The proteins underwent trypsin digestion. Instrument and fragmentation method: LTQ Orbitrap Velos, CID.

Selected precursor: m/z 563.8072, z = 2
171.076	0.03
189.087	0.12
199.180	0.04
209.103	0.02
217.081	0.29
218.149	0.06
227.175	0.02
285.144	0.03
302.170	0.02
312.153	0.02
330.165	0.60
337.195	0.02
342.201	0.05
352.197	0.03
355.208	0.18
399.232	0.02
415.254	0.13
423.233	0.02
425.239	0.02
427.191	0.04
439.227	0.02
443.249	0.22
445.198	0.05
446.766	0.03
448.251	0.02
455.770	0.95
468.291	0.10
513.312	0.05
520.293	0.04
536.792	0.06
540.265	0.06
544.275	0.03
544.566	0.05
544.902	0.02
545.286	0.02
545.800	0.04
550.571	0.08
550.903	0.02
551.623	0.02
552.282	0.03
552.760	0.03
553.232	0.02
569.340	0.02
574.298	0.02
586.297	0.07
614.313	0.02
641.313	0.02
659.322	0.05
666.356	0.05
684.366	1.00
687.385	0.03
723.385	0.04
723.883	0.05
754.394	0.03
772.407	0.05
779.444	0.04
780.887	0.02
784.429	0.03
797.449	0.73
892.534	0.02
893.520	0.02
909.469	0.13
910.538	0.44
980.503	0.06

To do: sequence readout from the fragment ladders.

The precursor at m/z 563.8072, charge 2+, has a neutral mass of 1125.600 Da.

y-ion ladder, read starting at the C-terminus, from H2O plus a proton (19.018):
y2 218.149: +199.131 = a gap that may be A + K (this step gives no order)
y3 355.208: +137.059 = H
y4 468.291: +113.083 = L/I
y5 569.340: +101.049 = T
y6 684.366: +115.026 = D
y7 797.449: +113.083 = L/I
y8 910.538: +113.089 = L/I
MH+ - last y ion: 216.07 = a gap that may be D + T, or E + S (this step gives no order)

Beginning at a proton (1.007), read the b ions from the N-terminus:
b2 217.081: +216.074 = a gap that may be C + L/I, or D + T, or E + S (this step gives no order)
b3 330.165: +113.084 = L/I
b4 443.249: +113.084 = L/I
b6 659.322: +216.073 = a gap that may be D + T, or E + S (this step gives no order)
b7 772.407: +113.085 = L/I
b8 909.469: +137.062 = H
b9 980.503: +71.034 = A
What is left from the last b ion to MH+ less water: 128.09 = K

What the steps support is <gap 216.074>LLDTLHAK; they leave the rest open. Any L could be I.

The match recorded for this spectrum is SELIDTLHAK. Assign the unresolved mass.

SE accounts for the 216.074 gap (calc. 216.075).
Peptide mass: 1125.603 Da (calculated).

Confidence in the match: secure, 99%
Peaks accounted for: 189.09 (a2), 199.18 (LI-CO internal), 209.10 (HA internal), 217.08 (b2), 218.15 (y2), 227.18 (LI internal), 302.17 (a3), 312.15 (b3-H2O), 330.17 (b3), 337.20 (y3-H2O), 342.20 (LID internal), 352.20 (TLH internal), 355.21 (y3), 399.23 (y7++), 415.25 (a4), 423.23 (TLHA internal), 425.24 (b4-H2O), 443.25 (b4), 446.77 (y8-H2O++), 455.77 (y8++), 468.29 (y4), 520.29 (y9++), 540.27 (b5-H2O), 569.34 (y5), 641.31 (b6-H2O), 659.32 (b6), 666.36 (y6-H2O), 684.37 (y6), 754.39 (b7-H2O), 772.41 (b7), 779.44 (y7-H2O), 797.45 (y7), 909.47 (b8), 910.54 (y8), 980.50 (b9)